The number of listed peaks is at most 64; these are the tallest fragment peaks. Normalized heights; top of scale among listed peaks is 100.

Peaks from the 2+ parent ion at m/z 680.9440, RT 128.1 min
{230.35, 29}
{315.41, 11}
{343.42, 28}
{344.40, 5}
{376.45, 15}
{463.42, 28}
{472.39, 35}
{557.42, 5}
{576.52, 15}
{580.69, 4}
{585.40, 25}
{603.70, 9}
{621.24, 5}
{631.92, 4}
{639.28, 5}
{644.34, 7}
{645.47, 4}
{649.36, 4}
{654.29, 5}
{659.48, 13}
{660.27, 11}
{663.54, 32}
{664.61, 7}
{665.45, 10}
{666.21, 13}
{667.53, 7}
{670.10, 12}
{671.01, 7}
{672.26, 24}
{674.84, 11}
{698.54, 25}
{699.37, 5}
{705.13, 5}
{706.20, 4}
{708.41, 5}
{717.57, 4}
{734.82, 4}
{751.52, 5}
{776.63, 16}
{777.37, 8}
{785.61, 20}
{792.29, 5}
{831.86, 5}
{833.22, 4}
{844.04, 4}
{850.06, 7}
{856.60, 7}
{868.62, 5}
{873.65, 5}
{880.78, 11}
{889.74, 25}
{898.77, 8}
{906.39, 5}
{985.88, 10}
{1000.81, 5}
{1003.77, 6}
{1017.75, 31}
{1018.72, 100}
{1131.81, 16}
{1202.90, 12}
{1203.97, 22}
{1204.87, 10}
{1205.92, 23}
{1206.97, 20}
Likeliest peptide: [TMT6plex]-LEILSISK[TMT6plex] (confidence 0.99)
Molecular formula: C57[13C]8H115N11[15N]2O17
Calculated monoisotopic mass: 1359.8743 Da
Share of listed intensity explained: 51%
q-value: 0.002
Protein: Titin (Ttn, A2ASS6)
Position in protein: 32226-32233
Termini: one end was not made by the enzyme
Matched peaks: {"a1": 315.41, "b1": 343.42, "y1": 376.45, "y2": 463.42, "b2": 472.39, "a3": 557.42, "y3": 576.52, "b3": 585.40, "y4": 663.54, "y4 13C": 664.61, "parent-H2O^2+": 672.26, "b4": 698.54, "b4 13C": 699.37, "y5": 776.63, "b5": 785.61, "y6": 889.74, "b6": 898.77, "y7-H2O": 1000.81, "y7": 1018.72}

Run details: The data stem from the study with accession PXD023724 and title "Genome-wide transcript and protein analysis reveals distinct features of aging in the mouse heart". The biological source of the sample is Mus musculus. Experimental condition: strain: Diversity Outbred; material: heart; mixed in run: 10 mice of ages 6, 12 and 18 months, both sexes. For digestion, trypsin was used. Acquired on Orbitrap Fusion with CID. Fragment masses are of low resolution, good to about 0.5 m/z.